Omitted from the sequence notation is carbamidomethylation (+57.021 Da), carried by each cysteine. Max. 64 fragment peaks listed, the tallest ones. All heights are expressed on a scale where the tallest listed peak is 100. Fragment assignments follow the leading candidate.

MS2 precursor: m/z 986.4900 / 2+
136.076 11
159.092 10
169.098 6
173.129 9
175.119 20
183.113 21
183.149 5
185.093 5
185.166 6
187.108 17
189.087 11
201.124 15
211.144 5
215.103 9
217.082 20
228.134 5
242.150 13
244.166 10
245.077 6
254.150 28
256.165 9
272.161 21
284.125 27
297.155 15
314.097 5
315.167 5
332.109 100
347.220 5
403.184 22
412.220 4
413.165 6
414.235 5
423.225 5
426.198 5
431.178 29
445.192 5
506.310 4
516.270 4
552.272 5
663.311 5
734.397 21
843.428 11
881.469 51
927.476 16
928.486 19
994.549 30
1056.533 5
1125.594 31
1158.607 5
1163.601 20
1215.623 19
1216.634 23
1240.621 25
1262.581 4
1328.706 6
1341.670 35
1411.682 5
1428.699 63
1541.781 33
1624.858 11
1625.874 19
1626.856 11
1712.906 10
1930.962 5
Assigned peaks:
m/z 332.109: b3
m/z 1428.699: y12
m/z 881.469: y7
m/z 1341.670: y11
m/z 1541.781: y13
m/z 1125.594: y9
m/z 994.549: y8
m/z 431.178: b4
m/z 1240.621: y10
m/z 403.184: a4
m/z 183.113: int LS-H2O
m/z 734.397: y6
m/z 217.082: b2
m/z 175.119: y1
m/z 187.108: int DV-CO
m/z 201.124: int LS
m/z 189.087: a2
m/z 173.129: int LS-CO
m/z 215.103: int DV
m/z 413.165: b4-H2O
m/z 245.077: int ED
m/z 1411.682: y12-NH3
m/z 314.097: b3-H2O
m/z 506.310: y4
Proposed peptide: SEDVLSTDMIFNNFLAR
Estimated confidence: 90%
Calculated mass: 1970.9408 Da | Error: +12.5 ppm | Explained intensity: 59% | Bond coverage: 12 of 16 | Protein's organism: Homo sapiens | Observed mass: 1970.965 Da

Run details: The sample was obtained from Homo sapiens. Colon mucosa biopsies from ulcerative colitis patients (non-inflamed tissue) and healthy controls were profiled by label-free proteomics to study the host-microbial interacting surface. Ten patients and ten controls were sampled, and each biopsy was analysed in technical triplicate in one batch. Sample conditions: material: colon mucosa biopsy (sigmoid); clinical group: ulcerative colitis (non-inflamed tissue); method: nanoLC C18, Q Exactive Plus, positive DDA, label-free. Fragmentation was done with HCD.